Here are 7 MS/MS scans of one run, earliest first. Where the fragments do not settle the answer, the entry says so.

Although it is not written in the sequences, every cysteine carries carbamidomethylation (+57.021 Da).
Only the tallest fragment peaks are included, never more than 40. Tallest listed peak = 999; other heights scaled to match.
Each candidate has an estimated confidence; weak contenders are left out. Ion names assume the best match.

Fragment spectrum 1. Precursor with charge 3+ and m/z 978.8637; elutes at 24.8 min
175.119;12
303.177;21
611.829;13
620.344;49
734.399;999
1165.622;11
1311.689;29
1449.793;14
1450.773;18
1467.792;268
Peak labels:
175.119: y1 +R
1467.792: b13
734.399: b13++
1449.793: b13-H2O
1450.773: b13-NH3
Sequence: [+42.0106]-CPAGWKLLAMLALVLVVM[+15.9949]VWYSISR, 55%

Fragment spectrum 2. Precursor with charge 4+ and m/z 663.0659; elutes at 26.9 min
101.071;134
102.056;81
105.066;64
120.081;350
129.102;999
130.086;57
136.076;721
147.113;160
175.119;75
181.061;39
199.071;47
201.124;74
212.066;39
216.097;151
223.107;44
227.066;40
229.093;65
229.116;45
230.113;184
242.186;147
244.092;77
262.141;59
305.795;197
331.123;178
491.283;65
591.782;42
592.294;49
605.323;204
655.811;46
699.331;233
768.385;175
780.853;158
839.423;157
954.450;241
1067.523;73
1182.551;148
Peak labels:
147.113: y1 +K
262.141: y2 +D
491.283: y4 +TK
605.323: y5 +N
768.385: y6 +Y
839.423: y7 +A
954.450: y8 +D
1067.523: y9 +L
1182.551: y10 +D
591.782: y10++
655.811: y11++ +Q
699.331: y12++ +S
780.853: y13++ +Y
242.186: b2 +LK
129.102: y1-H2O
130.086: y1-NH3
201.124: internal-DL-CO
216.097: internal-SQ
229.093: internal-NN
229.116: internal-DL
230.113: internal-TQ
244.092: internal-NE
331.123: internal-SQD
101.071: immonium Q
102.056: immonium E
120.081: immonium F
136.076: immonium Y
Sequence: LKTQFNNNEYSQDLDAYNTKDK, 99%
Elemental formula: C114H173N31O42; Calculated monoisotopic mass: 2648.2354 Da; Precursor error: -0.4 ppm; Share of listed intensity explained: 89%; Protein's organism: Homo sapiens

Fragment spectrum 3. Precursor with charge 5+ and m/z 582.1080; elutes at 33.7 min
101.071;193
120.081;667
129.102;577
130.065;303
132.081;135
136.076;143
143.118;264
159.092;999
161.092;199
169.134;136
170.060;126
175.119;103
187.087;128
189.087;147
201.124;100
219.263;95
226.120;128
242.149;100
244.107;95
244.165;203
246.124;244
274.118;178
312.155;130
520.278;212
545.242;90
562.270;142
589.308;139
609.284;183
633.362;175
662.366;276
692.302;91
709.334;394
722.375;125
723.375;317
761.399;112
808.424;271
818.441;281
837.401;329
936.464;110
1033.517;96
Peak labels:
175.119: y1 +R
662.366: y6
723.375: y13++
808.424: y15++ +GL
520.278: b4
633.362: b5 +L
818.441: b7 +QG
936.464: y17-NH3++
226.120: b2-H2O
101.071: immonium Q
136.076: immonium Y
159.092: immonium W
Sequence: DKYILQGVTSWGLGCARPNKPGVYAR, 90%
Elemental formula: C130H204N38O36S; Calculated monoisotopic mass: 2905.5021 Da; Precursor error: +0.5 ppm; Share of listed intensity explained: 37%; Protein's organism: Homo sapiens
Looks chimeric with: KMTSNFPVDLSDYPK (3+, m/z 581.29): y2 244.165, y5 609.284, b6 709.334, y6 722.375, y7 837.401, y9 1033.517

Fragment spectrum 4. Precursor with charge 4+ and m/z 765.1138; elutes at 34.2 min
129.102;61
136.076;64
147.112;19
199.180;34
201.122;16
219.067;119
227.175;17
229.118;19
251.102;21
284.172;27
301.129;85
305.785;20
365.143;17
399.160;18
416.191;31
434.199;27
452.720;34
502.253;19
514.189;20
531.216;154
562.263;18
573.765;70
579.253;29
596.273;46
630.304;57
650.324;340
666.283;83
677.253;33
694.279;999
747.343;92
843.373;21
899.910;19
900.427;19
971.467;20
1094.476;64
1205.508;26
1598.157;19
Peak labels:
147.112: y1 +K
284.172: y2 +H
562.263: y4 +YD
1094.476: y10
843.373: y15++
899.910: y16++ +L
301.129: b2 +YH
573.765: b10++
630.304: b11++ +L
129.102: y1-H2O
1205.508: y11-NH3
365.143: internal-SYN
136.076: immonium Y
Sequence: YHMKADSVVDLLSYNVQGSGETTYDHK, 90%
Elemental formula: C133H201N35O46S; Calculated monoisotopic mass: 3056.4186 Da; Precursor error: +2.5 ppm; Share of listed intensity explained: 20%; Protein's organism: Homo sapiens

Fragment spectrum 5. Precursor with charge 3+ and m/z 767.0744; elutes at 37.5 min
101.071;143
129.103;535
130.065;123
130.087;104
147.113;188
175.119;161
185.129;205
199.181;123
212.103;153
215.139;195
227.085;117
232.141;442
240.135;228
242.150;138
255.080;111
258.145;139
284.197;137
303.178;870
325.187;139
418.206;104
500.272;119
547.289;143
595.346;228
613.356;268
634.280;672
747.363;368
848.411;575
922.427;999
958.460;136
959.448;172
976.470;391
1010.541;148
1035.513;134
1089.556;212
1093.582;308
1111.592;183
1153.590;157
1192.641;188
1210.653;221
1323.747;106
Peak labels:
175.119: y1 +R
303.178: y2 +Q
418.206: y3 +D
634.280: y5 +SE
747.363: y6 +L
848.411: y7 +T
976.470: y8 +Q
1089.556: y9 +I
185.129: b2 +IA
284.197: b3 +V
1010.541: b11
1111.592: b12 +T
1210.653: b13 +V
1323.747: b14 +I
958.460: y8-H2O
959.448: y8-NH3
547.289: b12-H2O++
1192.641: b13-H2O
215.139: internal-TL
242.150: internal-IQ
101.071: immonium Q
Sequence: IAVIGHSFGGATVIQTLSEDQR, 99%
Elemental formula: C100H163N29O33; Calculated monoisotopic mass: 2298.1968 Da; Precursor error: +2.0 ppm; Share of listed intensity explained: 54%; Protein's organism: Homo sapiens

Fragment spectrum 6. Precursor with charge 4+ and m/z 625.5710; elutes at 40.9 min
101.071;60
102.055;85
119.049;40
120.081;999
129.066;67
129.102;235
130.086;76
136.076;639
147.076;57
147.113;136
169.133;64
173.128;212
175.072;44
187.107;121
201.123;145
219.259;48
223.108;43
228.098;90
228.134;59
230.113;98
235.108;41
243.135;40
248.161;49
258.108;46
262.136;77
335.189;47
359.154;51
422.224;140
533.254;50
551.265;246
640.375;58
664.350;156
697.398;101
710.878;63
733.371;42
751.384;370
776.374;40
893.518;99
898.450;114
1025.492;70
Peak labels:
147.113: y1 +K
248.161: y2 +T
335.189: y3 +S
422.224: y4 +S
551.265: y5 +E
664.350: y6 +I
751.384: y7 +S
898.450: y8 +F
129.066: b2 +GA
228.134: b3 +V
129.102: y1-H2O
130.086: y1-NH3
533.254: y5-H2O
733.371: y7-H2O
710.878: b14-H2O++
101.071: a2
147.076: internal-SS-CO
173.128: internal-LS-CO
175.072: internal-SS
201.123: internal-LS
235.108: internal-FS
243.135: internal-LE
102.055: immonium E
120.081: immonium F
136.076: immonium Y
Sequence: GAVDHKLSLESLTSYFSIESSTK, 90%
Elemental formula: C110H175N27O39; Calculated monoisotopic mass: 2498.2540 Da; Precursor error: +0.3 ppm; Share of listed intensity explained: 80%; Protein's organism: Homo sapiens

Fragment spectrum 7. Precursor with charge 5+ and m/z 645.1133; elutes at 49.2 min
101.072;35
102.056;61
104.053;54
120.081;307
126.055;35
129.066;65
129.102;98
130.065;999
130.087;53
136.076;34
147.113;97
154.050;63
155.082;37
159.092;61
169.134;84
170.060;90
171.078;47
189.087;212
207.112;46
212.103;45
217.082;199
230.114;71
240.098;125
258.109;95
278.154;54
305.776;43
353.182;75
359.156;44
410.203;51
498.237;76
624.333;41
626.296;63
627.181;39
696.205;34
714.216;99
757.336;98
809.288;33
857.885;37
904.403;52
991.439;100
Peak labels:
147.113: y1 +K
258.109: b2 +EQ
624.333: b6
129.102: y1-H2O
130.087: y1-NH3
240.098: b2-H2O
353.182: b3-H2O
410.203: b4-H2O
102.056: a1
230.114: a2
359.156: internal-TQE
101.072: immonium Q
104.053: immonium M
120.081: immonium F
159.092: immonium W
Sequence: EQLGPVTQEFWDNLEKETEGLRQEMSK, 60%

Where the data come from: Sampled organism(s): Homo sapiens. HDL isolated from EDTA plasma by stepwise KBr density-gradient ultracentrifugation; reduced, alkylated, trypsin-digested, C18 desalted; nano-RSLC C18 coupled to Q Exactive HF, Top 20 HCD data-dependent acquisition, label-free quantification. The sample: material: HDL from plasma; clinical group: hemodialysis, non-diabetic. The digesting enzyme was trypsin.